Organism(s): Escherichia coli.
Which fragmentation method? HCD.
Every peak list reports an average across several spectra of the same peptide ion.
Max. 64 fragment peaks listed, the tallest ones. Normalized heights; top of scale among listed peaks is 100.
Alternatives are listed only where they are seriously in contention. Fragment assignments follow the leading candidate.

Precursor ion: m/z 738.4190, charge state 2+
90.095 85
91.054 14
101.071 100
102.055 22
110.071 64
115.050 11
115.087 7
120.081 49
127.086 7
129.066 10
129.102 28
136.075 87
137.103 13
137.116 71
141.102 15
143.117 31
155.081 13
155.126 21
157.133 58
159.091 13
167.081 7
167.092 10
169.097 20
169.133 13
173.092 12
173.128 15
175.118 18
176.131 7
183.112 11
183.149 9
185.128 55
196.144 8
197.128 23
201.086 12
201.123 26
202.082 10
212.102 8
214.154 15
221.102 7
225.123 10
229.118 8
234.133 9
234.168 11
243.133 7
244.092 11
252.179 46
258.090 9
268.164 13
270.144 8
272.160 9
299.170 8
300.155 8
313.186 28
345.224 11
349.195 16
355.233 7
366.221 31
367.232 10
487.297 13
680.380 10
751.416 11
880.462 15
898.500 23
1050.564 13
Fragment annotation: 101.071 -> imm(Q) | 137.116 -> y1-H2O | 157.133 -> a2 | 185.128 -> b2 | 252.179 -> y2 | 366.221 -> y3 | 313.186 -> b3 | 102.055 -> imm(E) | 155.126 -> y1 | 349.195 -> y3-NH3 | 880.462 -> y8 | 1050.564 -> y10 | 234.168 -> y2-H2O | 751.416 -> y7 | 680.380 -> y6 | 300.155 -> int(GIE) | 299.170 -> int(QLG) | 355.233 -> int(LQL)
Interpretation: ALQLGIEASNINPK(+8.01) - 99%
Modifications: a heavy SILAC label on K14 | Monoisotopic mass: 1474.8235 Da | Species: Escherichia coli | Order taken from the database: A1-L2, G5-I6, S9-I11